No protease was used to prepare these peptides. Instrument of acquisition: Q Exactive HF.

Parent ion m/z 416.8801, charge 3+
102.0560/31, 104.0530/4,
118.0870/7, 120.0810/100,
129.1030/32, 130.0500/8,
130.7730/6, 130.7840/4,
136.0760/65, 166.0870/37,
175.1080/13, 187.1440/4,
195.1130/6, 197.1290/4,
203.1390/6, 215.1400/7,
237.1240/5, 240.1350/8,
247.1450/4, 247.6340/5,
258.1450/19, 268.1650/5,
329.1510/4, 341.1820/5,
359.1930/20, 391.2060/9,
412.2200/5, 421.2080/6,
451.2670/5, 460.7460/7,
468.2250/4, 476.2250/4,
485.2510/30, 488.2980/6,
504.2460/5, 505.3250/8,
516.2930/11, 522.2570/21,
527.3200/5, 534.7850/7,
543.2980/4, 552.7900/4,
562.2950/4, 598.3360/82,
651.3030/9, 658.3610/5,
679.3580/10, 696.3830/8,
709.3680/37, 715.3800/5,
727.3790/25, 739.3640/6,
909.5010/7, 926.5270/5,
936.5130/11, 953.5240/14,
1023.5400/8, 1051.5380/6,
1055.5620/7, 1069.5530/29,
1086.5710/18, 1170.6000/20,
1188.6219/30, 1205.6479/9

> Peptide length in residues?
9 amino acid residues.

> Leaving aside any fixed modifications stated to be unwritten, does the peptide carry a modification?
No.

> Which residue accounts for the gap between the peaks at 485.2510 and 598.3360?
Spacing 113.0850 -> leucine or isoleucine (L/I), residue mass 113.0841.

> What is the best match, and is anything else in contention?
KETYELRYF 0.99

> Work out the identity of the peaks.
y1 166.0870 | y2 329.1510 | y3 485.2510 | y4 598.3360 | y5 727.3790 | b2 258.1450 | b3 359.1930 | b4 522.2570 | b5 651.3030 | b7^2 460.7460 | y3-17 468.2250 | y5-18 709.3680 | b2-18 240.1350 | b3-18 341.1820 | b4-18 504.2460 | E immonium 102.0560 | F immonium 120.0810 | Y immonium 136.0760

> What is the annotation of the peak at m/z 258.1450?
Identity of m/z 258.1450: b2 - the first 2 residues (KE), charge 1+.